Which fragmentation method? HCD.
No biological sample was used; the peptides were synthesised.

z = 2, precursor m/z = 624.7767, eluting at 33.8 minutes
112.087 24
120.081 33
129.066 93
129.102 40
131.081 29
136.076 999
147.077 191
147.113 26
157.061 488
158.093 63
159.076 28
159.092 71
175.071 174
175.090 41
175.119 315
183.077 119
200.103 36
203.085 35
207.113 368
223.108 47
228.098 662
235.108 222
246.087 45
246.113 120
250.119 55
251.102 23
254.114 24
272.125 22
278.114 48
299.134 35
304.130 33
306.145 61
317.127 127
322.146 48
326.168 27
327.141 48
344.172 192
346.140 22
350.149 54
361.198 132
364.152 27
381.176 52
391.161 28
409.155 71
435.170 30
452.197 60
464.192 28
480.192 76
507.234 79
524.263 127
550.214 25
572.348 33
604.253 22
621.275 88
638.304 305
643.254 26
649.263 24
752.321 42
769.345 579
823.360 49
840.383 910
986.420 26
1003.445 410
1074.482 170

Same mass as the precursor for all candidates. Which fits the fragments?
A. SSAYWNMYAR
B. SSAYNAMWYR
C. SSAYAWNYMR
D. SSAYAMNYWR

Choose D, SSAYAMNYWR. b and y ions with a match: 6 for A, 7 for B, 7 for C and 9 for D.

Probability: 0.99
Assigned peaks: y1 = 175.119, y2 = 361.198, y3 = 524.263, y4 = 638.304, y5 = 769.345, y6 = 840.383, y7 = 1003.445, y8 = 1074.482, b2 = 175.071, y1-NH3 = 158.093, y2-NH3 = 344.172, y3-NH3 = 507.234, y4-NH3 = 621.275, y5-NH3 = 752.321, y6-NH3 = 823.360, y7-NH3 = 986.420, b2-H2O = 157.061, b3-H2O = 228.098, b4-H2O = 391.161, a2 = 147.077, int SA-CO = 131.081, int SA = 159.076, int AM-CO = 175.090, int AM = 203.085, int AY-CO = 207.113, int AY = 235.108, int NY-CO = 250.119, int NY = 278.114, int AYA = 306.145, int AMN = 317.127, int YW = 350.149, int MNY = 409.155, int NYW = 464.192, int YAMN = 480.192, immonium R-NH3 = 112.087, immonium Y = 136.076, immonium W = 159.092